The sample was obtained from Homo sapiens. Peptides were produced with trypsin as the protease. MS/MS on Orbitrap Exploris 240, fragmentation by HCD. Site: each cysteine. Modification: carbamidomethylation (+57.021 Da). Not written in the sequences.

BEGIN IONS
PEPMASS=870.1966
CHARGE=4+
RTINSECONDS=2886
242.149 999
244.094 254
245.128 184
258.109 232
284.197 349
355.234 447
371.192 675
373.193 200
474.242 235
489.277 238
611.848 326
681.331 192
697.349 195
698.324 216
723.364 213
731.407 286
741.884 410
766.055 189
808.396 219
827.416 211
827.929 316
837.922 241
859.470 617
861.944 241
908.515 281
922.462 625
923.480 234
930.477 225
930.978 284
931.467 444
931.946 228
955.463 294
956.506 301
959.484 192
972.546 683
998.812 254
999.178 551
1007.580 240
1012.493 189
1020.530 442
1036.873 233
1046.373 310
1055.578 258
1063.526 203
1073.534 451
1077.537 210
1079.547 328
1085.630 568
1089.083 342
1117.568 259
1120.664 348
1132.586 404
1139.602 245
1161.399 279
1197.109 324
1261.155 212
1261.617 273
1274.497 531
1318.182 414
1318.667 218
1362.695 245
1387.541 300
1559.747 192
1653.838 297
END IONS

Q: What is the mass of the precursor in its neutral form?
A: It is 3476.757 Da, since (m/z − 1.00728) × 4 gives that value.

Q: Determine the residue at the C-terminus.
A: R (arginine).

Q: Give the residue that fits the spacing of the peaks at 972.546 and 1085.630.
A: Spacing 113.084 -> leucine or isoleucine (L/I), residue mass 113.084.

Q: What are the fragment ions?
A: 489.277 y4 | 731.407 y6 +EL | 859.470 y7 +Q | 972.546 y8 +L | 1085.630 y9 +L | 611.848 y10^2+ +H | 1653.838 y14 | 827.416 y14^2+ | 1020.530 y18^2+ | 1089.083 y19^2+ +H | 1132.586 y20^2+ +S | 1197.109 y21^2+ +E | 1261.155 y22^2+ +Q | 922.462 y24^3+ +ML | 1079.547 y28^3+ | 242.149 b2 +IQ | 371.192 b3 +E | 959.484 b25^3+ | 355.234 LLQ internal | 373.193 QML internal

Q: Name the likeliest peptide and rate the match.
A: IQELTQMLQESHSSLVSTNEHLLQELSQVR (very high)

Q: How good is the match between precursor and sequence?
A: From the calculated m/z, 870.1965, an error of +0.1 ppm follows.

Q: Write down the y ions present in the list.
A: y4, y6, y7, y8, y9, y10, y14, y18, y19, y20, y21, y22, y24 and y28.

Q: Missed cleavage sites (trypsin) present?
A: Zero.